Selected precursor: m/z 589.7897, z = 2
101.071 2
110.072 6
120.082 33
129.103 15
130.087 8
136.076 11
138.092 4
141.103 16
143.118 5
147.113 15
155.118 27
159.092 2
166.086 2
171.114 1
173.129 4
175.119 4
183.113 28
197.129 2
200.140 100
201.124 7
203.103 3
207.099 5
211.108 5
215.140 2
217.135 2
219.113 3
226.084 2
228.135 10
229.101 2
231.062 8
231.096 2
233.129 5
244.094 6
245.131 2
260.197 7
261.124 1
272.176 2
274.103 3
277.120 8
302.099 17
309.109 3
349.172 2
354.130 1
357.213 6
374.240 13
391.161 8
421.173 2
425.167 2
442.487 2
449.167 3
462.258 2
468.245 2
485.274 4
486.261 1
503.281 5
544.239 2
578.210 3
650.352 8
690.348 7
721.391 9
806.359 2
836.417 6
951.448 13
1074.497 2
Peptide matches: {"NIDDAFENLK": "almost certain, 99%"}
Elemental formula: C51H79N13O19; Theoretical neutral mass: 1177.5615 Da; Precursor error: +2.8 ppm; Share of listed intensity explained: 64%; Bonds covered: 8 of 9; Measured neutral mass: 1177.565 Da
What each peak is:
| m/z | ion |
|---|---|
| 147.113 | y1 |
| 260.197 | y2 |
| 374.240 | y3 |
| 503.281 | y4 |
| 650.352 | y5 |
| 721.391 | y6 |
| 836.417 | y7 |
| 951.448 | y8 |
| 228.135 | b2 |
| 129.103 | y1-18 |
| 130.087 | y1-17 |
| 357.213 | y3-17 |
| 485.274 | y4-18 |
| 486.261 | y4-17 |
| 211.108 | b2-17 |
| 200.140 | a2 |
| 219.113 | internal AF |
| 226.084 | internal EN-18 |
| 231.062 | internal DD |
| 244.094 | internal EN |
| 277.120 | internal FE |
| 302.099 | internal DDA |
| 391.161 | internal FEN |
| 449.167 | internal DDAF |
| 120.082 | immonium F |

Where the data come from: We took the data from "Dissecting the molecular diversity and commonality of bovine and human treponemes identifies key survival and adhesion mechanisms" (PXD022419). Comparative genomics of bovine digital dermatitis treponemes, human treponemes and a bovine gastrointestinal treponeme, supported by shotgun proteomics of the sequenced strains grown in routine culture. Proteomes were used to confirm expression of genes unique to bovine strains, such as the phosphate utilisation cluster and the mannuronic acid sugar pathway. Conditions of this sample: material: cell pellet. Enzyme: trypsin. Tandem mass spectra were obtained on Q Exactive.